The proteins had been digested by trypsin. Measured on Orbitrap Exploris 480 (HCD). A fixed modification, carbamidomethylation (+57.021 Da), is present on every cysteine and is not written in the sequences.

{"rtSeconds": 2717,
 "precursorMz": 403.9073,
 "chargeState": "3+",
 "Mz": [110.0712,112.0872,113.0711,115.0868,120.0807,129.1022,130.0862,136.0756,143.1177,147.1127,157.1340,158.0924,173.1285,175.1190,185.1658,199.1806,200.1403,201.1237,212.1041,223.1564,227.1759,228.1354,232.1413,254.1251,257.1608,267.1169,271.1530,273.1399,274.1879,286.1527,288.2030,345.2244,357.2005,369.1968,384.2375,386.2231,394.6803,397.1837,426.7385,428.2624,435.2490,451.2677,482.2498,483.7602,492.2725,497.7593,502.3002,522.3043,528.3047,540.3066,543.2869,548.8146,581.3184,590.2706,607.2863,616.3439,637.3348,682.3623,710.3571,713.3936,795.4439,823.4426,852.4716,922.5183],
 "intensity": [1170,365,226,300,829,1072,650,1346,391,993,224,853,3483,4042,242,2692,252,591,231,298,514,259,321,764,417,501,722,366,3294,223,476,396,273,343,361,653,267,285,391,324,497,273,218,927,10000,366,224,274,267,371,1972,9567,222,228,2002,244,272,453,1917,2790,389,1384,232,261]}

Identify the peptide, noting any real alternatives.
LLNRPNVEVR
Certainty: 99%

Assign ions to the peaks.
175.1190 is y1+, 274.1879 is y2+, 502.3002 is y4+, 616.3439 is y5+, 713.3936 is y6+, 357.2005 is y6++, 435.2490 is y7++, 492.2725 is y8++, 548.8146 is y9++, 227.1759 is b2+, 158.0924 is y1-NH3+, 257.1608 is y2-NH3+, 852.4716 is y7-NH3+, 426.7385 is y7-NH3++, 483.7602 is y8-NH3++, 540.3066 is y9-NH3++, 199.1806 is a2+, 200.1403 is int LN-CO, 212.1041 is int PN, 228.1354 is int LN, 271.1530 is int NR, 384.2375 is int LNR, 482.2498 is int NRPN, 112.0872 is imm. R-NH3

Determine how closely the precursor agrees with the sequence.
We calculate m/z 403.9069, so the error is +0.9 ppm.